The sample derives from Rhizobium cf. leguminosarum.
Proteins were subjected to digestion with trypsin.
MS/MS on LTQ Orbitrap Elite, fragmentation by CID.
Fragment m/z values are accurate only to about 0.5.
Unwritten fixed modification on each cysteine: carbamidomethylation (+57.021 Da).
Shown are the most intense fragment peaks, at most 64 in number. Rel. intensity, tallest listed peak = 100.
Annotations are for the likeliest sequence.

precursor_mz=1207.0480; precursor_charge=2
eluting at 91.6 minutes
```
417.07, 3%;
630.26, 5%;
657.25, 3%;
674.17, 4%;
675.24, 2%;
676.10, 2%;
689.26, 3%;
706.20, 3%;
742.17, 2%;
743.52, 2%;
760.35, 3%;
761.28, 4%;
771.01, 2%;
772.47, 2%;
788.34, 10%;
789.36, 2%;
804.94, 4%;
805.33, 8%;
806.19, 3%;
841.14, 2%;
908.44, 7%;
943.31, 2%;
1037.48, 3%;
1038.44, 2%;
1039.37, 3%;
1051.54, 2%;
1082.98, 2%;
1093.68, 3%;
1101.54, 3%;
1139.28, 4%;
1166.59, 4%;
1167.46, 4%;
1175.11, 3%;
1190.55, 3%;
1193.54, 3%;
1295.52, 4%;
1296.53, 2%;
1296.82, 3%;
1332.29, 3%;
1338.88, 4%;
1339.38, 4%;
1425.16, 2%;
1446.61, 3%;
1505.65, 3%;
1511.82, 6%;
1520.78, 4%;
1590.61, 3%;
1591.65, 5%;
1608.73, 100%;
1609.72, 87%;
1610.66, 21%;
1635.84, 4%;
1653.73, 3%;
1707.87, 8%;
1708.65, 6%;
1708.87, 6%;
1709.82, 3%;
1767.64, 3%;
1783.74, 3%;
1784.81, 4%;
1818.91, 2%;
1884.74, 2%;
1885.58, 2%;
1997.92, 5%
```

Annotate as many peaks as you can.
417.07 → y3
630.26 → y5
689.26 → b6-NH3
706.20 → b6
761.28 → y6
788.34 → b7-NH3
789.36 → b7-NH3 13C
804.94 → y13²⁺
805.33 → b7
806.19 → b7 13C
908.44 → y7
1037.48 → y8
1101.54 → b10-NH3
1166.59 → y9
1167.46 → y9 13C
1295.52 → y10
1296.53 → y10 13C
1505.65 → b13
1590.61 → y13-H2O
1591.65 → y13-NH3
1608.73 → y13
1609.72 → y13 13C
1707.87 → y14
1783.74 → b15

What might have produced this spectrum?
#1 IDLSNYVPSEEEEFMNVNQR | 99%

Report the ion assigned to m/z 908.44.
mz=908.44; ion=y7; description=the last 7 residues (FMNVNQR), charge 1+